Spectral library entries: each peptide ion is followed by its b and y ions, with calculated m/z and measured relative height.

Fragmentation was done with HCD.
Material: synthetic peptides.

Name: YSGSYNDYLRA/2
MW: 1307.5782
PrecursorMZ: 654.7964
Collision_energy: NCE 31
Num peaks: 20
246.156 14 y2
251.103 26 b2
308.124 3 b3
359.240 10 y3
395.156 5 b4
457.722 2 y7++
501.238 1 y8++
522.303 30 y4
529.749 1 y9++
558.219 1 b5
573.265 1 y10++
610.273 1 b10++
637.330 23 y5
672.262 1 b6
751.373 50 y6
787.289 1 b7
914.437 44 y7
1001.469 24 y8
1058.490 100 y9
1145.522 70 y10

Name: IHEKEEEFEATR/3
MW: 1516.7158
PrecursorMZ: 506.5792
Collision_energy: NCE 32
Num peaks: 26
175.119 19 y1
251.150 47 b2
276.167 14 y2
312.161 9 y5++
319.169 2 b5++
347.204 81 y3
380.193 14 b3
383.690 4 b6++
441.204 1 y7++
448.211 8 b7++
476.246 100 y4
521.746 4 b8++
569.772 12 y9++
586.267 2 b9++
621.786 1 b10++
623.315 86 y5
634.294 23 y10++
702.823 44 y11++
752.357 27 y6
766.373 6 b6
881.400 19 y7
895.416 9 b7
1010.443 24 y8
1042.484 2 b8
1138.537 11 y9
1267.580 4 y10

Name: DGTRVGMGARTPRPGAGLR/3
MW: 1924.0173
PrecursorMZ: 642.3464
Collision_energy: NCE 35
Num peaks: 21
173.056 5 b2
175.119 100 y1
274.103 4 b3
285.672 5 y6++
288.203 5 y2
412.248 16 y8++
430.204 13 b4
462.772 13 y9++
473.283 5 y5
501.251 19 b10++
529.273 3 b5
551.775 5 b11++
570.336 51 y6
670.372 16 y13++
698.883 8 y14++
717.335 4 b7
748.417 14 y15++
790.907 4 b16++
819.418 4 b17++
823.490 6 y8
875.960 10 b18++

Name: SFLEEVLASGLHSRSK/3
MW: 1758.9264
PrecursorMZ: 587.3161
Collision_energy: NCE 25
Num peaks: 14
147.113 1 y1
235.108 23 b2
348.192 8 b3
436.241 3 y8++
471.759 6 y9++
477.234 3 b4
528.301 9 y10++
577.836 16 y11++
606.277 1 b5
642.357 31 y12++
706.878 63 y13++
763.420 100 y14++
836.954 2 y15++
942.512 1 y9